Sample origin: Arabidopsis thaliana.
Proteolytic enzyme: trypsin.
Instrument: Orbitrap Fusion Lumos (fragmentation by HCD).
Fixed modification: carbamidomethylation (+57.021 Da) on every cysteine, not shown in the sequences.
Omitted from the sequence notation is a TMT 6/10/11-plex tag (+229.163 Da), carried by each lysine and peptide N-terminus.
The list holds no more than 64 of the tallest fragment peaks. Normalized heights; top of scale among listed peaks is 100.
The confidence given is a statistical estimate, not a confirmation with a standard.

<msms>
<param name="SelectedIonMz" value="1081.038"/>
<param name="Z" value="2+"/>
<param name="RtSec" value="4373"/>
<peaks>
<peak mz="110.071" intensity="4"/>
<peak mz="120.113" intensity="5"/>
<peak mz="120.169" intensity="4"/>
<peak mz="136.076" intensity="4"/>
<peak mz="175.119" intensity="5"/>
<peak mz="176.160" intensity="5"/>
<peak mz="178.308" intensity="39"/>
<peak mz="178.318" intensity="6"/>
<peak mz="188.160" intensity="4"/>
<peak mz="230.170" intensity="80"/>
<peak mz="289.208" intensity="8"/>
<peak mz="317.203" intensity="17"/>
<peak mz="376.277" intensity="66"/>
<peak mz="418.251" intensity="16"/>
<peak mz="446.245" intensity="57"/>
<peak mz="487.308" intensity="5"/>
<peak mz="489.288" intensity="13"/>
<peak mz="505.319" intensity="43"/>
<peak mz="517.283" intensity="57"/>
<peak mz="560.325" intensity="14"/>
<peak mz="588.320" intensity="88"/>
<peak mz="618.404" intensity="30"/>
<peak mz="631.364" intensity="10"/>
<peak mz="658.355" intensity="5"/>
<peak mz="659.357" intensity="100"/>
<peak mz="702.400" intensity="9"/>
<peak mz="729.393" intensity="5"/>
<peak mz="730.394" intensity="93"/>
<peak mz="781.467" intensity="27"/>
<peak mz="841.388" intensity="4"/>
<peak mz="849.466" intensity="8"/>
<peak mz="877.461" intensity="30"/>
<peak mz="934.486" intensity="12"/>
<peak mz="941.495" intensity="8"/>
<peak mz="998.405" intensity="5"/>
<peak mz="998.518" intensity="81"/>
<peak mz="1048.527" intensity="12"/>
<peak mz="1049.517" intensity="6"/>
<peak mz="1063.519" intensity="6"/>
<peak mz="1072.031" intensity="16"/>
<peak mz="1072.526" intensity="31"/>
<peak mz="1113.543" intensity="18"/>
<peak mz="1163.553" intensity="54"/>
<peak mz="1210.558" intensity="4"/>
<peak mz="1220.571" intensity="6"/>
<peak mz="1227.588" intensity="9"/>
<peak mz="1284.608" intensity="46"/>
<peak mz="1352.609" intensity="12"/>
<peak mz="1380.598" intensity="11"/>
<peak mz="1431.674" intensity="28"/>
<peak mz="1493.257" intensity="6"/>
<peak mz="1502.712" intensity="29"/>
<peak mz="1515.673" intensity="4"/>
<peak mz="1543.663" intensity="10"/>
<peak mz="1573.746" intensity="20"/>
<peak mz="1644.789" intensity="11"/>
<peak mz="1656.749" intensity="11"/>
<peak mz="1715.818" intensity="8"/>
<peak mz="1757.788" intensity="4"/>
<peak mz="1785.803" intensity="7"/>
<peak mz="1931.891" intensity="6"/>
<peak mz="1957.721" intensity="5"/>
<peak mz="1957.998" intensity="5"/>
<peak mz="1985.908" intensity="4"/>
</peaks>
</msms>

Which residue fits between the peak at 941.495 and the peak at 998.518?
The two peaks differ by 57.023; this matches glycine (G), residue mass 57.021.

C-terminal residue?
Lysine [K].

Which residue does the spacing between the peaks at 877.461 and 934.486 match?
The match is glycine (G): gap 57.025, residue mass 57.021.

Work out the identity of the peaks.
376.277 [y(1)] | 505.319 [y(2)] | 618.404 [y(3)] | 781.467 [y(4)] | 941.495 [y(5)] | 998.518 [y(6)] | 1113.543 [y(7)] | 1227.588 [y(8)] | 1284.608 [y(9)] | 1431.674 [y(10)] | 1502.712 [y(11)] | 1573.746 [y(12)] | 1644.789 [y(13)] | 1715.818 [y(14)] | 317.203 [b(1)] | 446.245 [b(2)] | 517.283 [b(3)] | 588.320 [b(4)] | 659.357 [b(5)] | 730.394 [b(6)] | 877.461 [b(7)] | 934.486 [b(8)] | 1048.527 [b(9)] | 1163.553 [b(10)] | 1220.571 [b(11)] | 1380.598 [b(12)] | 1543.663 [b(13)] | 1656.749 [b(14)] | 1785.803 [b(15)] | 487.308 [y(2)-H2O] | 1210.558 [y(8)-NH3] | 289.208 [a(1)] | 418.251 [a(2)] | 489.288 [a(3)] | 560.325 [a(4)] | 631.364 [a(5)] | 702.400 [a(6)] | 849.466 [a(7)] | 1352.609 [a(12)] | 1515.673 [a(13)] | 1072.031 [parent-H2O 2+] | 1072.526 [parent-NH3 2+] | 136.076 [imm. Y] | 230.170 [tag ion]

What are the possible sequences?
1. SEAAAAFGNDGCYLEK	99%

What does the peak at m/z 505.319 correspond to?
The peak at m/z 505.319 is assigned to y(2), which represents the last 2 residues (EK), charge 1+.

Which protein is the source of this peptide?
Biotin carboxylase, chloroplastic (CAC2, O04983), residues 258 to 273; number of other genes with the same peptide: 3.

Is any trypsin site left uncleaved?
Zero missed sites.